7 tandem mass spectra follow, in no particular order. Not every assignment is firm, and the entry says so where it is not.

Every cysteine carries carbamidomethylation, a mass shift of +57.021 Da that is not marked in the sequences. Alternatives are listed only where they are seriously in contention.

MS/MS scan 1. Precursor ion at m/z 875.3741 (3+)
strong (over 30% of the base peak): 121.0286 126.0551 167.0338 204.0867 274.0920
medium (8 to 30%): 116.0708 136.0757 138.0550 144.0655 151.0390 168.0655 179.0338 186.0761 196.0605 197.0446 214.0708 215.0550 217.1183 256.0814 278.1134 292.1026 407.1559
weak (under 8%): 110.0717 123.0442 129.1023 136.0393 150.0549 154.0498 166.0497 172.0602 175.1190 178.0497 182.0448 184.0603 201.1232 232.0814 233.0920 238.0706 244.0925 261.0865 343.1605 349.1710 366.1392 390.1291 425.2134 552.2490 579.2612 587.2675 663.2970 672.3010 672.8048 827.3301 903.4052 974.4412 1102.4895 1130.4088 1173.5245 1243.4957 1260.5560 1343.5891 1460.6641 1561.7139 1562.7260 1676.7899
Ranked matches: not identified

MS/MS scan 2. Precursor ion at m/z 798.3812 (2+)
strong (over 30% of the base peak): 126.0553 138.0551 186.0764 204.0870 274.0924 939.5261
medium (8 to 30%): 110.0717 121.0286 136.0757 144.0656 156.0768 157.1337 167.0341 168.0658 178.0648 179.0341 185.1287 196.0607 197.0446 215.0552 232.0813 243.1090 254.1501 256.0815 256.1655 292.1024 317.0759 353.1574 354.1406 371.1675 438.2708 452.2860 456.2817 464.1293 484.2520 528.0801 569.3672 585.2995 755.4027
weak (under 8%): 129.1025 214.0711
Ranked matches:
* AIAVTLQSH plus O-linked sugar of composition HexNAc1Hex1NeuAc1 (+656.228 Da), site not determined (90%)
Fragment annotation: 156.0768 y1, 243.1090 y2, 371.1675 y3, 484.2520 y4, 585.2995 y5, 755.4027 y7, 185.1287 b2, 256.1655 b3, 456.2817 b5, 569.3672 b6, 353.1574 y3-H2O, 354.1406 y3-NH3, 438.2708 b5-H2O, 157.1337 a2, 138.0551 oxonium HexNAc fragment, 144.0656 oxonium HexNAc fragment, 168.0658 oxonium HexNAc-2H2O, 186.0764 oxonium HexNAc-H2O, 204.0870 oxonium HexNAc, 274.0924 oxonium NeuAc-H2O, 292.1024 oxonium NeuAc, 939.5261 Y0, 110.0717 imm(H)

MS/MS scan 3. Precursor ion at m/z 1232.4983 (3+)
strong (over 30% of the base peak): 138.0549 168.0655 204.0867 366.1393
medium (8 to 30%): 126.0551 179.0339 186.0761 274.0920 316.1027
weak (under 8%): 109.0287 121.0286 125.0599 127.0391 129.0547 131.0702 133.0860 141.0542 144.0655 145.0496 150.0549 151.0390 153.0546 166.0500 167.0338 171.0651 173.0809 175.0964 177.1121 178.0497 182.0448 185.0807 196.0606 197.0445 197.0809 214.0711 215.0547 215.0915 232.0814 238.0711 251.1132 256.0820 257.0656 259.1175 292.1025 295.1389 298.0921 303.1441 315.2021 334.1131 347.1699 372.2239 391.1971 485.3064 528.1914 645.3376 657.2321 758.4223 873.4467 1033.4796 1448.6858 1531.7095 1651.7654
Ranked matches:
* N(+2245.80)STLCDLCIGPAK as its M+1 isotope (90%)
Share of listed intensity explained: 70%
Order taken from the database: N1-L4, P11-K13
Fragment annotation: 315.2021 y3, 372.2239 y4, 485.3064 y5, 645.3376 y6, 758.4223 y7, 873.4467 y8, 1033.4796 y9, 138.0549 oxonium HexNAc fragment, 144.0655 oxonium HexNAc fragment, 168.0655 oxonium HexNAc-2H2O, 186.0761 oxonium HexNAc-H2O, 204.0867 oxonium HexNAc, 274.0920 oxonium NeuAc-H2O, 292.1025 oxonium NeuAc, 366.1393 oxonium HexHexNAc, 528.1914 oxonium Hex2HexNAc, 657.2321 oxonium HexHexNAcNeuAc, 1448.6858 Y0, 1651.7654 Y1

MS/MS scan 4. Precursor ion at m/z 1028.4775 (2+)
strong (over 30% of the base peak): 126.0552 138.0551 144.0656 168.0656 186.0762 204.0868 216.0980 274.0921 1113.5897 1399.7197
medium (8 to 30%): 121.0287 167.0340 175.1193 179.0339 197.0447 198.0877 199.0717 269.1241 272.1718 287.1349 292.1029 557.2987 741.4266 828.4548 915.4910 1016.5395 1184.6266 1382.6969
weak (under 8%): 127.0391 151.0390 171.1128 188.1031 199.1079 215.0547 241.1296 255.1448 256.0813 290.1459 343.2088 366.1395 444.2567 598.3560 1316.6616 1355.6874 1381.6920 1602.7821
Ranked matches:
* NTAPTSSPSITAPR + O-linked sugar of composition HexNAc1Hex1NeuAc1 (+656.228 Da) (site open) (90%)
Fragment annotation: 175.1193 y1, 272.1718 y2, 343.2088 y3, 444.2567 y4, 741.4266 y7, 828.4548 y8, 915.4910 y9, 1016.5395 y10, 1113.5897 y11, 557.2987 y11(2+), 1184.6266 y12, 216.0980 b2, 287.1349 b3, 255.1448 y2-NH3, 198.0877 b2-H2O, 199.0717 b2-NH3, 269.1241 b3-H2O, 188.1031 a2, 138.0551 oxonium HexNAc fragment, 144.0656 oxonium HexNAc fragment, 168.0656 oxonium HexNAc-2H2O, 186.0762 oxonium HexNAc-H2O, 204.0868 oxonium HexNAc, 274.0921 oxonium NeuAc-H2O, 292.1029 oxonium NeuAc, 366.1395 oxonium HexHexNAc, 1399.7197 Y0, 171.1128 PT-CO internal, 199.1079 PT internal

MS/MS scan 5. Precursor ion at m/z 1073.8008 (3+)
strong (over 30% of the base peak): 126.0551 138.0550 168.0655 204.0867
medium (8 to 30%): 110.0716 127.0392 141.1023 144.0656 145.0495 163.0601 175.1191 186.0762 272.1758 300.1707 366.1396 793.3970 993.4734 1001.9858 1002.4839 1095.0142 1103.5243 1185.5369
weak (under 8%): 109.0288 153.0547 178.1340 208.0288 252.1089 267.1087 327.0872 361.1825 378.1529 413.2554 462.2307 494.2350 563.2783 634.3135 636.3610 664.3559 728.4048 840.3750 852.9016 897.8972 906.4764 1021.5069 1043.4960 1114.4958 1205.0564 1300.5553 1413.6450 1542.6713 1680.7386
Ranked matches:
* LWLNHELDAYN(+1216.42)ATTGER (90%)
Share of listed intensity explained: 68%
Order taken from the database: L1-W2, N4-H5, A9-N11, G15-E16
Fragment annotation: 175.1191 y1, 361.1825 y3, 462.2307 y4, 563.2783 y5, 634.3135 y6, 300.1707 b2, 413.2554 b3, 664.3559 b5, 793.3970 b6, 906.4764 b7, 1021.5069 b8, 272.1758 a2, 636.3610 a5, 138.0550 oxonium HexNAc fragment, 144.0656 oxonium HexNAc fragment, 168.0655 oxonium HexNAc-2H2O, 186.0762 oxonium HexNAc-H2O, 204.0867 oxonium HexNAc, 366.1396 oxonium HexHexNAc, 1001.9858 Y0(2+), 1103.5243 Y1(2+), 1205.0564 Y2(2+), 252.1089 NH internal, 267.1087 HE internal, 494.2350 LNHE internal, 110.0716 imm(H), 1002.4839 Y0(2+) iso1

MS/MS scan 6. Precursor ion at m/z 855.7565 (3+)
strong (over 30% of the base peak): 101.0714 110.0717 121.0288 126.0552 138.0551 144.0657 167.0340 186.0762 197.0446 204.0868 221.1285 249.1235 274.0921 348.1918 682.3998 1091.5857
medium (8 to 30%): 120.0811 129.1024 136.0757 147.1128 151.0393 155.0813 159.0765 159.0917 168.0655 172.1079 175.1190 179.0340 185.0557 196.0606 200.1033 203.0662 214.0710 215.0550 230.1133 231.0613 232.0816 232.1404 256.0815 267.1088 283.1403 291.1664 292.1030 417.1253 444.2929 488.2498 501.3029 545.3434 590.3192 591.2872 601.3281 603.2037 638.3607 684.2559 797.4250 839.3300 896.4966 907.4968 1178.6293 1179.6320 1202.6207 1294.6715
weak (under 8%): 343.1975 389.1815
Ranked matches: unidentified

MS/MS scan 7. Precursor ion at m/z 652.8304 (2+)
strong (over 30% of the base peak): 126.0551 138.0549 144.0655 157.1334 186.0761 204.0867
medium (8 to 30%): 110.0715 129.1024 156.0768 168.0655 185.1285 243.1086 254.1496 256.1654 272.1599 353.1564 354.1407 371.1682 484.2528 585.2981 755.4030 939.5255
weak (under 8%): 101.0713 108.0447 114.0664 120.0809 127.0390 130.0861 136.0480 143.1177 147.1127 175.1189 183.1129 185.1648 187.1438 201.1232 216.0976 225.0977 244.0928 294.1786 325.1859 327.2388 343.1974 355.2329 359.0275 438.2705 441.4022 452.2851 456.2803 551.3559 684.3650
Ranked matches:
* AIAVTLQSH with O-linked sugar of composition HexNAc1Hex1 (+365.132 Da); the site is not settled (90%)
Fragment annotation: 156.0768 y1, 243.1086 y2, 371.1682 y3, 484.2528 y4, 585.2981 y5, 684.3650 y6, 755.4030 y7, 185.1285 b2, 256.1654 b3, 355.2329 b4, 456.2803 b5, 225.0977 y2-H2O, 353.1564 y3-H2O, 354.1407 y3-NH3, 438.2705 b5-H2O, 551.3559 b6-H2O, 157.1334 a2, 327.2388 a4, 138.0549 oxonium HexNAc fragment, 144.0655 oxonium HexNAc fragment, 168.0655 oxonium HexNAc-2H2O, 186.0761 oxonium HexNAc-H2O, 204.0867 oxonium HexNAc, 939.5255 Y0, 183.1129 VT-H2O internal, 201.1232 VT internal, 216.0976 QS internal, 254.1496 AVT-H2O internal, 272.1599 AVT internal, 325.1859 TLQ-H2O internal, 343.1974 TLQ internal, 101.0713 imm(Q), 110.0715 imm(H)

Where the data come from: Species of origin: Rattus norvegicus. Scent marks, urine or clitoral gland extracts diluted in 25 mM ammonium bicarbonate, in-solution trypsin digestion; nanoLC C18 (50 cm) 3-40% acetonitrile gradient, Q Exactive or Q Exactive HF, DDA top-10 HCD, label-free quantification. Enzyme used for proteolysis: trypsin.